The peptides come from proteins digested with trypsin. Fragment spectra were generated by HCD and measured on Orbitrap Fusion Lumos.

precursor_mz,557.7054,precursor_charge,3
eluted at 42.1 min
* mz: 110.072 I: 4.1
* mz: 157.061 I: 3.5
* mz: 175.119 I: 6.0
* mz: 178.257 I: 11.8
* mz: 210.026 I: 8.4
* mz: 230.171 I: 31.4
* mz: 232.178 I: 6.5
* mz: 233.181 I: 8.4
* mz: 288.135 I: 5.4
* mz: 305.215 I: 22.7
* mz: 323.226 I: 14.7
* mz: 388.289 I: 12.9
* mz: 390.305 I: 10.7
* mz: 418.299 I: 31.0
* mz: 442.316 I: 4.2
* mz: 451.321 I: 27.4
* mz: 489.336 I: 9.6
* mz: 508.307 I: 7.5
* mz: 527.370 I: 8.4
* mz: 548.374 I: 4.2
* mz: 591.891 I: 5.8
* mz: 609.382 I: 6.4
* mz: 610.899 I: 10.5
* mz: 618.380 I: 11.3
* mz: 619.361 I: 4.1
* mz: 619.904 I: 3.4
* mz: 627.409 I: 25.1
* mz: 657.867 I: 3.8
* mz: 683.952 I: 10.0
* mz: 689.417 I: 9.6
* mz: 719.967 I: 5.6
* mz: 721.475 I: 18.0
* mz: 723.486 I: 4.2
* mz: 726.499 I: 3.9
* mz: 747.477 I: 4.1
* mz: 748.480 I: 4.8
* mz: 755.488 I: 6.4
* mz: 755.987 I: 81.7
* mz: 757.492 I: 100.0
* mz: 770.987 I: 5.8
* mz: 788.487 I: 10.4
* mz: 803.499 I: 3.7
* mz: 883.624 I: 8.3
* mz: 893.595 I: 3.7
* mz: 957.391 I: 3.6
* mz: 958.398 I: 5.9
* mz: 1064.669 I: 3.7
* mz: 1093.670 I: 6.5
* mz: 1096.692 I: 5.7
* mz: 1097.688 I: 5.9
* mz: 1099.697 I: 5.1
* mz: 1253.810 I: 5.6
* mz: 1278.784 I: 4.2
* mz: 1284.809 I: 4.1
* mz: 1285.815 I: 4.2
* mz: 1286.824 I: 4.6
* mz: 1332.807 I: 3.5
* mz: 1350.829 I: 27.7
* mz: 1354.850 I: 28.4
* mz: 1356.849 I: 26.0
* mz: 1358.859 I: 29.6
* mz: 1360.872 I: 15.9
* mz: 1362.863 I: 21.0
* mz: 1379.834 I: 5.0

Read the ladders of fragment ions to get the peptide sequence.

The uncharged mass of the precursor at m/z 557.7054 (3+) is 1670.094 Da.

Beginning at water plus a proton (19.018), read the y ions from the C-terminus:
y1 451.321: +432.303 = K(+304.21)
y2 883.624: +432.303 = K(+304.21)
y ion 1253.810: +370.186 = a stretch of undetermined residues
Last y ion to whole peptide (MH+): 417.29 = L/I with the terminal +304.21

In the b series, reading runs from the N-terminus and begins at a proton (1.007):
b1 418.299: +417.292 = L/I with the terminal +304.21
b2 489.336: +71.037 = A
b3 618.380: +129.044 = E
b4 689.417: +71.037 = A
b5 788.487: +99.070 = V
Delta mass, final b ion to full peptide (MH+ minus water): 864.60 = a mass that would fit K(+304.21) + K(+304.21)

It matches (+304.21)-IAEAVK(+304.21)K(+304.21), which is 1670.091 Da by calculation. Caveat: nothing in these steps tells L from I.

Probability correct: 0.99
Fragment annotation: 418.299 -> b1, 451.321 -> y1, 627.409 -> y6^2, 305.215 -> intact tag, 618.380 -> b3, 390.305 -> a1, 610.899 -> b6^2, 788.487 -> b5, 689.417 -> b4, 489.336 -> b2, 527.370 -> y4^2, 883.624 -> y2, 591.891 -> y5^2, 1253.810 -> y6, 442.316 -> y2^2